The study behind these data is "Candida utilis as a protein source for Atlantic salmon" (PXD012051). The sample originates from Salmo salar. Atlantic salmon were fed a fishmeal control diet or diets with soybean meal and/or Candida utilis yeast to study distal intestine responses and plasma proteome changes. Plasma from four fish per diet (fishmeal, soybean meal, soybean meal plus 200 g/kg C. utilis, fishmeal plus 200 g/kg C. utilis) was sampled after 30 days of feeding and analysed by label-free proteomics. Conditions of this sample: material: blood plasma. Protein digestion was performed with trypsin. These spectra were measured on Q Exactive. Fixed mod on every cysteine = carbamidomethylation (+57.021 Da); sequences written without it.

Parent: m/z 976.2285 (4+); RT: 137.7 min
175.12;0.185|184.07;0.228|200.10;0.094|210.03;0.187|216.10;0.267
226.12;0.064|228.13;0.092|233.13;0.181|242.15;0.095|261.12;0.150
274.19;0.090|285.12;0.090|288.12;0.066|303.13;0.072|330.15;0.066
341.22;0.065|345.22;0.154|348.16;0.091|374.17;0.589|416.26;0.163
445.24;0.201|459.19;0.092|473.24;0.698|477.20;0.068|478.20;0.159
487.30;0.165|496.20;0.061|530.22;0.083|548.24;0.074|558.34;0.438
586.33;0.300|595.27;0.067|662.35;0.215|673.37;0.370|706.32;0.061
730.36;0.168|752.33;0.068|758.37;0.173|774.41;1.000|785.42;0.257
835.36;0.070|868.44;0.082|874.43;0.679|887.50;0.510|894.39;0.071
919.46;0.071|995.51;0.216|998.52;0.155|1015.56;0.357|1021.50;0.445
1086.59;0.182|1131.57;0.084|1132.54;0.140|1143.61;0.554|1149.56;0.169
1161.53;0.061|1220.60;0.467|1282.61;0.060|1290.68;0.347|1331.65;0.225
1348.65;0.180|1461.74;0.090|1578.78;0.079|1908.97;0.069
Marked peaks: 175.12 [y1]; 200.10 [internal AQ]; 216.10 [b2]; 228.13 [internal NL]; 233.13 [internal PY-CO]; 242.15 [internal LQ]; 261.12 [internal PY]; 274.19 [y2]; 285.12 [b3-H2O]; 288.12 [internal SEA]; 303.13 [b3]; 330.15 [internal PYS-H2O]; 345.22 [y3]; 348.16 [internal PYS]; 416.26 [y4]; 445.24 [internal LAPY]; 477.20 [internal PYSE]; 487.30 [y5]; 548.24 [internal PYSEA]; 558.34 [y6]; 673.37 [y7]; 758.37 [b7]; 774.41 [y8]; 887.50 [y9]; 919.46 [y18^2]; 998.52 [y10-NH3]; 1015.56 [y10]; 1086.59 [y11]; 1143.61 [y12]; 1290.68 [y13]
Best hit: SQSLDNLQQYAQTTSQSLAPYSEAFGAQLTDAAAAVR (99%)
Calculated mass: 3900.8766 Da
Error: +2.1 ppm
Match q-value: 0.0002
From protein: Apolipoprotein A-I (APOA1, B5XBH3)
Taxon: Salmo salar
Peptide ends: one end was not made by the enzyme